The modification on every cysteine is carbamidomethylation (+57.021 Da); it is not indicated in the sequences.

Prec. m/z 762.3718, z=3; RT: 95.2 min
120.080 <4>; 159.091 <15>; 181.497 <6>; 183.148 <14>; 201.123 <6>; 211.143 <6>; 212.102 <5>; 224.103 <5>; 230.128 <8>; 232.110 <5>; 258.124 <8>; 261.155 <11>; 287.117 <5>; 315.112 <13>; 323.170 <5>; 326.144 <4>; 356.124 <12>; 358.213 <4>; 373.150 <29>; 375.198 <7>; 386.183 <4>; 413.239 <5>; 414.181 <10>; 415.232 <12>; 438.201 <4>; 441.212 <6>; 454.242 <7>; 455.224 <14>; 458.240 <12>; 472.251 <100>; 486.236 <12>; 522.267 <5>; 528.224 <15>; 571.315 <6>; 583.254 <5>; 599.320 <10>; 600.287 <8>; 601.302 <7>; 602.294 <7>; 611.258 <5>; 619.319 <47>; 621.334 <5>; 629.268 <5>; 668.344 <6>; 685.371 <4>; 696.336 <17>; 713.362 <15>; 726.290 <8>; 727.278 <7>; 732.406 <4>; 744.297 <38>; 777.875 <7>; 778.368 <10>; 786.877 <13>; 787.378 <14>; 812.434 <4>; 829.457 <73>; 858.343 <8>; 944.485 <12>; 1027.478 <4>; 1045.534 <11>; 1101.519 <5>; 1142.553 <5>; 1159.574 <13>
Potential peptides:
* WADILNPGCVNTDPIFPNNK | 99%
Modified residues: only the fixed ones | Calculated mass: 2284.0947 Da | Precursor error: -0.5 ppm | Matched intensity: 77% | Organism: Pisum sativum | Neutral mass: 2284.094 Da
Ion assignments: 472.25 is y4, 829.46 is y7, 619.32 is y5, 373.15 is b3, 696.34 is b6-NH3, 713.36 is b6, 528.22 is int(PGCVN), 159.09 is imm. W, 787.38 is y14 2+ 13C, 455.22 is y4-NH3, 183.15 is int(PI-CO), 1159.57 is y10, 786.88 is y14 2+, 315.11 is int(PGC), 486.24 is b4, 944.49 is y8, 415.23 is y7 2+, 458.24 is a4, 1045.53 is y9, 261.16 is y2, 599.32 is b5, 778.37 is y14-NH3 2+, 414.18 is int(PGCV), 230.13 is a2, 258.12 is b2, 777.88 is y14-H2O 2+, 602.29 is y5-NH3, 375.20 is y3, 454.24 is y4-H2O, 211.14 is int(PI), 1142.55 is y10-NH3, 212.10 is int(NP), 629.27 is int(PGCVNT), 413.24 is int(ADIL), 120.08 is imm. F, 358.21 is int(PIF), 685.37 is a6, 326.14 is int(PNN), 812.43 is y7-NH3, 732.41 is y6

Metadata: organism=Lathyrus oleraceus. The sample: material: chloroplast membrane fraction; extract: sucrose gradient membrane fraction, in-gel tryptic digest. Cleaved with trypsin. Acquisition instrument: Orbitrap Eclipse.